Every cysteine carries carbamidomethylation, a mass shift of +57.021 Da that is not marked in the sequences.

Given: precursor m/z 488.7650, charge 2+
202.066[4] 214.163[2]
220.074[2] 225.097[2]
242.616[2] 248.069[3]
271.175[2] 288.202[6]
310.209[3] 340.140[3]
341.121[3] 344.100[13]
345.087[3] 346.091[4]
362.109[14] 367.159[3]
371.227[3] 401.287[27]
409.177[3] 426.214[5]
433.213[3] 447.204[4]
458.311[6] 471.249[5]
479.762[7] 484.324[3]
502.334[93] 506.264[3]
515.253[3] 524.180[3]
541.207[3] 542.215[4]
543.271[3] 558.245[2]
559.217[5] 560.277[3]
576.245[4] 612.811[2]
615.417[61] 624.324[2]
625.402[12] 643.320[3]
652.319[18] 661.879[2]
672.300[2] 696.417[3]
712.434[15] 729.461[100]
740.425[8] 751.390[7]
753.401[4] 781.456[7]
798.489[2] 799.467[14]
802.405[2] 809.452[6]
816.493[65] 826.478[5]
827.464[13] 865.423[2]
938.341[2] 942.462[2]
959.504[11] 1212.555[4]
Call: CSNITIIR
Confidence: almost certain
Mass error: -1.7 ppm | Backbone bonds with an ion: 7 of 7 | From protein: Uridine phosphorylase 1 (Upp1, P52624) | Protein's organism: Mus musculus | Observed mass: 975.515 Da
Interpreted peaks: y2 +IR 288.20, y3 +I 401.29, y4 +T 502.33, y5 +I 615.42, y6 +N 729.46, y7 +S 816.49, b2 +CS 248.07, b3 +N 362.11, b5 +IT 576.25, b7 +II 802.41, y2-NH3 271.18, y4-H2O 484.32, y6-NH3 712.43, y7-H2O 798.49, y7-NH3 799.47, b3-H2O 344.10, b3-NH3 345.09, b5-NH3 559.22, b6-NH3 672.30, a2 220.07, precursor-H2O 2+ 479.76

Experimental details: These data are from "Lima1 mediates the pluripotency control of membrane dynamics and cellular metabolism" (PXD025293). The sample was prepared from Mus musculus. Proximity-biotinylated lysates (1 mg) digested with LysC/trypsin; biotinylated peptides enriched with anti-biotin antibody beads; C18 Stage tips; nanoElute C18 90 min gradient; timsTOF Pro positive mode PASEF. Sample details: treatment: proximity-dependent biotinylation of Lima1 interactors; extract: anti-biotin antibody enrichment of biotinylated peptides. Protein cleavage by trypsin. Analysis was carried out on timsTOF Pro. Where isotope peaks gave a fragment's charge, it was converted to its singly charged m/z.